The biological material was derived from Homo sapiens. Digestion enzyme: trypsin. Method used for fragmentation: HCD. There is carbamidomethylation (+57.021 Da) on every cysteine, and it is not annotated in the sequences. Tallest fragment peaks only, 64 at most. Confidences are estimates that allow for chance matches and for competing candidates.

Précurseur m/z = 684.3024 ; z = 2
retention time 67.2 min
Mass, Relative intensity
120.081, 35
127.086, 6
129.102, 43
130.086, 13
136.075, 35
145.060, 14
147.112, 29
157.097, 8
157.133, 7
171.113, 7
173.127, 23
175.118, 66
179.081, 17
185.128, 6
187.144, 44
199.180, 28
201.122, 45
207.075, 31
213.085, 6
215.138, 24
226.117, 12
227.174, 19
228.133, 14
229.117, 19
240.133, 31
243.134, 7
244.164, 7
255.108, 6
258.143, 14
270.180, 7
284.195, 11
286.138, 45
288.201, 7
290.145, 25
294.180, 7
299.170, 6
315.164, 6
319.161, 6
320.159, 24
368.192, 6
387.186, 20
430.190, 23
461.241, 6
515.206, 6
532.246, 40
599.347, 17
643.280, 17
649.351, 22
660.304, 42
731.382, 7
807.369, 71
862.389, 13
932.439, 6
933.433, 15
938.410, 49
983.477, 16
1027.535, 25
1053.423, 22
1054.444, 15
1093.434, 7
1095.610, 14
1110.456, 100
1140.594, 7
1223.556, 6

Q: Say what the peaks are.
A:
immonium F 120.081
b_1 145.060
int. IG 171.113
y_1 175.118
b_2-H2O 240.133
b_2 258.143
int. IGD 286.138
y_2 290.145
b_3 315.164
b_4 430.190
y_4 532.246
y_5-NH3 643.280
y_5 660.304
y_6 807.369
y_7 938.410
y_9-NH3 1093.434
y_9 1110.456

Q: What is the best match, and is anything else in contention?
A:
1. [Carbamyl]-TIGDMFQNQDR	very strong

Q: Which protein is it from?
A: Peptidyl-prolyl cis-trans isomerase FKBP10 (FKBP10, Q96AY3), residues 546 to 556.

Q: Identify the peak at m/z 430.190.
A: Ion b_4 is the peak at m/z 430.190: the first 4 residues (TIGD), charge 1+.

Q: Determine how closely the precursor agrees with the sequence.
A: Theoretical m/z 684.3041; mass error -2.4 ppm.

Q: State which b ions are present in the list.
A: b1, b2, b3 and b4.